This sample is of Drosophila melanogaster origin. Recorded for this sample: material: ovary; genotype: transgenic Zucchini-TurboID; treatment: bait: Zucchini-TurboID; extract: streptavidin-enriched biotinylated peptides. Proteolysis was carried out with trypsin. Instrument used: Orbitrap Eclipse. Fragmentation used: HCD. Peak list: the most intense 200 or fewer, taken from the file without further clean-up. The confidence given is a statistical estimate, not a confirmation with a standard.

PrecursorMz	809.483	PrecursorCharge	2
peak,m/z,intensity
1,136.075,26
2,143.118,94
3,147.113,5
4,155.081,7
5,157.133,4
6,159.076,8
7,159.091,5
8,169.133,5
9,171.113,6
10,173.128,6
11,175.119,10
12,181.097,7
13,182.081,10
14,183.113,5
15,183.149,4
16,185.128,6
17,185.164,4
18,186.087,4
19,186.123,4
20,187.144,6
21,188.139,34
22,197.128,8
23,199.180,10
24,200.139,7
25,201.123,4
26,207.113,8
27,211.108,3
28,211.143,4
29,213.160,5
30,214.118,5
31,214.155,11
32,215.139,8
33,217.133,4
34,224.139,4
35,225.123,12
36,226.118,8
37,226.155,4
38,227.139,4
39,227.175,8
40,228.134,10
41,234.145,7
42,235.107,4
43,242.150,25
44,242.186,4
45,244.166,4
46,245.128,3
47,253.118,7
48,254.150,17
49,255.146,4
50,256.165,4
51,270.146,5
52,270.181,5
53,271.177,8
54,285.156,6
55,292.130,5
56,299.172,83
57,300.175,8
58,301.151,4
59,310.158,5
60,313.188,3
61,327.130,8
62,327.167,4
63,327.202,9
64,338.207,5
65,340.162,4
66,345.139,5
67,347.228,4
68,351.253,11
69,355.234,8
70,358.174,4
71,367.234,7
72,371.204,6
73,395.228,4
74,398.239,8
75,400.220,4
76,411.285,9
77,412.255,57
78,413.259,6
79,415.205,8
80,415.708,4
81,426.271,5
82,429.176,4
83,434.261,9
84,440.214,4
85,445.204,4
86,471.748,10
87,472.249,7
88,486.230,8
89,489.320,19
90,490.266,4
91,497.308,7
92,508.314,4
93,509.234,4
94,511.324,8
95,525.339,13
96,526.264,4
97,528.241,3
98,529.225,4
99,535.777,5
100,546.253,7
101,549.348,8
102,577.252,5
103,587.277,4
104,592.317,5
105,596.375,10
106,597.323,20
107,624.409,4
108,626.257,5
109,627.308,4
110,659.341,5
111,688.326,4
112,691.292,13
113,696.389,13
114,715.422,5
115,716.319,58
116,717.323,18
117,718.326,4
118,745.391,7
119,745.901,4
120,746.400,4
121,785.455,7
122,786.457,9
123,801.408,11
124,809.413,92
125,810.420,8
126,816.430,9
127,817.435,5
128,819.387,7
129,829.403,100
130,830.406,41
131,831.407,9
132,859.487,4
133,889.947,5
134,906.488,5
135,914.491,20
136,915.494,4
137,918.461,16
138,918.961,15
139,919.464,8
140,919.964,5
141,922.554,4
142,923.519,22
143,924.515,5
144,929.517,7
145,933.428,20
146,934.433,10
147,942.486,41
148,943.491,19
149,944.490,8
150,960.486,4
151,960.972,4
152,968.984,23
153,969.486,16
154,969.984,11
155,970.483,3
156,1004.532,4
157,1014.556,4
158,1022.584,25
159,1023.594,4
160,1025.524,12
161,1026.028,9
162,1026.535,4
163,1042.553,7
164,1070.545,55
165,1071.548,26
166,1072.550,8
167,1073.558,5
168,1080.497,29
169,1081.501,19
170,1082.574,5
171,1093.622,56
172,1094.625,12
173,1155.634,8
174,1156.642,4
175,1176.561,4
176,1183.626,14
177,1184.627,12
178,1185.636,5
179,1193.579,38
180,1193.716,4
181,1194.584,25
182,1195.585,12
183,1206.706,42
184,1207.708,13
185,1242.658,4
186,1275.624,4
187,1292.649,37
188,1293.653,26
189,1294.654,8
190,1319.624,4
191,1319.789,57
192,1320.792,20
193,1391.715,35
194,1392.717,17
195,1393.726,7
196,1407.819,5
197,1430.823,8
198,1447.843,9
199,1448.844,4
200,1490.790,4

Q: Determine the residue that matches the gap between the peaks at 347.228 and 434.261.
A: Observed 87.033, residue mass 87.032, matched to serine (S).

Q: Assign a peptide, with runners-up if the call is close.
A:
#1 [Carbamidomethyl]-IQLIAVNIVYSLSK (very likely, 90%)

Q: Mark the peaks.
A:
147.113: y(1)
234.145: y(2)
347.228: y(3)
434.261: y(4)
597.323: y(5)
696.389: y(6)
923.519: y(8)
1022.584: y(9)
1093.622: y(10)
1206.706: y(11)
1319.789: y(12)
1447.843: y(13)
171.113: b(1)
299.172: b(2)
412.255: b(3)
525.339: b(4)
596.375: b(5)
906.488: y(8)-NH3
1430.823: y(13)-NH3
715.422: y(13)-H2O^2
395.228: b(3)-NH3
508.314: b(4)-NH3
143.118: a(1)
271.177: a(2)
285.156: int. AVN
327.202: int. VNI
355.234: int. QLI
398.239: int. IAVN
426.271: int. QLIA
490.266: int. NIVY
136.075: immonium Y
300.175: b(2) iso1
413.259: b(3) iso1
924.515: y(8) iso1
1023.594: y(9) iso1
1094.625: y(10) iso1
1207.708: y(11) iso1
1320.792: y(12) iso1
1448.844: y(13) iso1

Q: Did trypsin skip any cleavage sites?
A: None present.

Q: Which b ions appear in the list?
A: b1, b2, b3, b4 and b5.